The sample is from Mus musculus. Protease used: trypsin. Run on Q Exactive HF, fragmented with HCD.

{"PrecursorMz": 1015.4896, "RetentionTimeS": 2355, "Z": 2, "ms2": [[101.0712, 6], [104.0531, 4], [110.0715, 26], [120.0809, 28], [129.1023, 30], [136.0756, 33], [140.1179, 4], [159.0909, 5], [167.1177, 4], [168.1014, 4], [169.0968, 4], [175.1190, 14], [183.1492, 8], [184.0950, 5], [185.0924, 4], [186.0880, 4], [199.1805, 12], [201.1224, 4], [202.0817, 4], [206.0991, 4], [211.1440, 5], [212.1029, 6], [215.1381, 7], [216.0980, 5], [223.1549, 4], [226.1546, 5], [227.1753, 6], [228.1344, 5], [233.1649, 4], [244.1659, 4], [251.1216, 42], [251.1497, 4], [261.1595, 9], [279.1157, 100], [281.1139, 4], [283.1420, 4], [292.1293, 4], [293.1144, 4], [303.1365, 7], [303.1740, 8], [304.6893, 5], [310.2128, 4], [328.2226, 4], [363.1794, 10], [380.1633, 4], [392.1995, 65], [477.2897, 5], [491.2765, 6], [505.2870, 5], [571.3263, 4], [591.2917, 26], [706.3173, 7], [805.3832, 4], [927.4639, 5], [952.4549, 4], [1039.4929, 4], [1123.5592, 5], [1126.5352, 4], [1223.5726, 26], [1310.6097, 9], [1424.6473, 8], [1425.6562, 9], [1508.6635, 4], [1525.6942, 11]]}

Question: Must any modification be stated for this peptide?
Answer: Yes, this peptide has succinylation on K14.

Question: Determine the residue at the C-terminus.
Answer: Arginine, symbol R.

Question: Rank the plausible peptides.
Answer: MFLITNSPSSFVDK[+100.0160]GMR [almost certain, 99%]

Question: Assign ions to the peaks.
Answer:
104.05 → Imm-M
120.08 → Imm-F
175.12 → y1
185.09 → int. SP
199.18 → int. LI-CO
202.08 → int. NS
215.14 → int. IT
216.10 → int. TN
227.18 → int. LI
233.16 → int. FL-CO
251.12 → a2
261.16 → int. FL
279.12 → b2
310.21 → int. LIT-H2O
328.22 → int. LIT
363.18 → y3
392.20 → b3
477.29 → a4
505.29 → b4
591.29 → y4
706.32 → y5
805.38 → y6
952.45 → y7
1039.49 → y8
1223.57 → y10
1310.61 → y11
1424.65 → y12
1425.66 → y12 13C
1508.66 → y13-NH3
1525.69 → y13

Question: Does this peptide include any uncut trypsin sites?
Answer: No.